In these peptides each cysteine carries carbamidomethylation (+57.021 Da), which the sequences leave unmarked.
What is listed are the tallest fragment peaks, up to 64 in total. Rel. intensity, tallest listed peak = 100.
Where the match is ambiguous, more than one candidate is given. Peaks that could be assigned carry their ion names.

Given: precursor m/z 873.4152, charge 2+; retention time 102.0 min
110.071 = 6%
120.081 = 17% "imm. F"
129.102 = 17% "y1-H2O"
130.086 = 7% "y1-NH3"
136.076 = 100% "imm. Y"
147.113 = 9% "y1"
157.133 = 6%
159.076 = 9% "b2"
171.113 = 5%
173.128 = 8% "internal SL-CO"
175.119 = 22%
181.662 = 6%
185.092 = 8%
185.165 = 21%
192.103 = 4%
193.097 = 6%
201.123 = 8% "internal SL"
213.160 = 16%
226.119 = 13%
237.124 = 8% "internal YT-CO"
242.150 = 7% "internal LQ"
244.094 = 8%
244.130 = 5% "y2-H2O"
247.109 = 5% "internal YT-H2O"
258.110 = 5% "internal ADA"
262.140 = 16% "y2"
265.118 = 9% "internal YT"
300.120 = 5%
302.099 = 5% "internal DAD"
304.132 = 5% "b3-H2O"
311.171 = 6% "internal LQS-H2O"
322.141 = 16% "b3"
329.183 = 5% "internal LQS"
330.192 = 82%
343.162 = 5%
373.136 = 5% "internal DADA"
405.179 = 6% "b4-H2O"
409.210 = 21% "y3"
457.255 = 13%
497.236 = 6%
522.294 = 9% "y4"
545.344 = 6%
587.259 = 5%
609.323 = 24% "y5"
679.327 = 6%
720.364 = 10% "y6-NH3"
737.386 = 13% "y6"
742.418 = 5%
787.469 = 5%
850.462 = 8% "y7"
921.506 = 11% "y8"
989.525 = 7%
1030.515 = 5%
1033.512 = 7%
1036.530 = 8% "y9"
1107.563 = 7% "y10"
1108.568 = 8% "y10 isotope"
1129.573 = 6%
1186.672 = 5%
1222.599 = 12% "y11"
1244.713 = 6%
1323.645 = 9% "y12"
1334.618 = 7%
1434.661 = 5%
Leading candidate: TGYTTDADALQSLFDK (almost certain, 99%)
Mass error: +0.2 ppm
Intensity explained: 58%
Backbone bonds with an ion: 14 of 15
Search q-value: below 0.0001
Source protein: DNA polymerase I (polA, P9WNU5)
Taxon: Mycobacterium tuberculosis

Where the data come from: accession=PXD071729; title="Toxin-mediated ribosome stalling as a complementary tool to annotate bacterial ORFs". Sample origin: Mycobacterium tuberculosis H37Rv. The protease here was trypsin. Run on Orbitrap Eclipse.